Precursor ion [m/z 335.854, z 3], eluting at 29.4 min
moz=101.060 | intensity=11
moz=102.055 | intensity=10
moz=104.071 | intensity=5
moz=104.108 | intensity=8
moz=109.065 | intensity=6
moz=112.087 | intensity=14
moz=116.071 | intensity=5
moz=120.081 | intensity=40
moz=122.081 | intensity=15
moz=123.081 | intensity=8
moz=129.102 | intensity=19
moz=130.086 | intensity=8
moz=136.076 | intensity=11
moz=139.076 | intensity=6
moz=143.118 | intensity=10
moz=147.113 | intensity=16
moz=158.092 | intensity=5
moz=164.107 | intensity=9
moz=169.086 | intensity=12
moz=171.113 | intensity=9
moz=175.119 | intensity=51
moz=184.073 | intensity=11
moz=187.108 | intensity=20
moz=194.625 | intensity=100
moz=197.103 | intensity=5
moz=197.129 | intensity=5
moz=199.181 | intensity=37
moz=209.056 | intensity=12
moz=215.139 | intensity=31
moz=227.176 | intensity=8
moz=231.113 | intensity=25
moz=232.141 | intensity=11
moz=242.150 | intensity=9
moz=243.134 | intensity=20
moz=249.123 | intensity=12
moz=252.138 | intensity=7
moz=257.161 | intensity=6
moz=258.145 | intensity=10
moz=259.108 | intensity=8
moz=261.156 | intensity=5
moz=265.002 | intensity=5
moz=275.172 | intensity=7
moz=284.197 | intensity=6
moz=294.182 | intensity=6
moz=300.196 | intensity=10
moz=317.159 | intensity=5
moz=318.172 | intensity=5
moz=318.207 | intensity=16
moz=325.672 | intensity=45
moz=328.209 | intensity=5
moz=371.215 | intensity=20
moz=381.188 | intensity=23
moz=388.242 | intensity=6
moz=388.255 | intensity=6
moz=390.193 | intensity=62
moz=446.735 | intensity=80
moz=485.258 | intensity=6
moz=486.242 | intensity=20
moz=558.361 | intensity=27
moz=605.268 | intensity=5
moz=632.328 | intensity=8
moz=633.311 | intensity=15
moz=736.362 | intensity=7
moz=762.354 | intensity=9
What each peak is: 194.63 is y3^2, 446.74 is y7^2, 390.19 is y6^2, 175.12 is y1, 325.67 is y5^2, 120.08 is imm F, 199.18 is a2, 381.19 is y6-H2O^2, 486.24 is y4-NH3, 243.13 is y4-H2O^2, 371.22 is y3-NH3, 633.31 is y5-NH3, 112.09 is imm R-NH3, 102.06 is imm E, 762.35 is y6-NH3, 632.33 is y5-H2O, 227.18 is b2, 252.14 is y4^2, 388.24 is y3, 485.26 is y4-H2O, 317.16 is y5-NH3^2, 158.09 is y1-NH3
Top candidate: ILEFDGRR
Estimated confidence: 99%
Other candidates: none found
Bond coverage: 6 of 7
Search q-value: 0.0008
Neutral mass: 1004.540 Da

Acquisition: Source organism: Macrostomum lignano. Sample conditions: strain: DV1. The enzyme used for digestion was trypsin. Spectra were acquired by HCD fragmentation; the instrument was Q Exactive.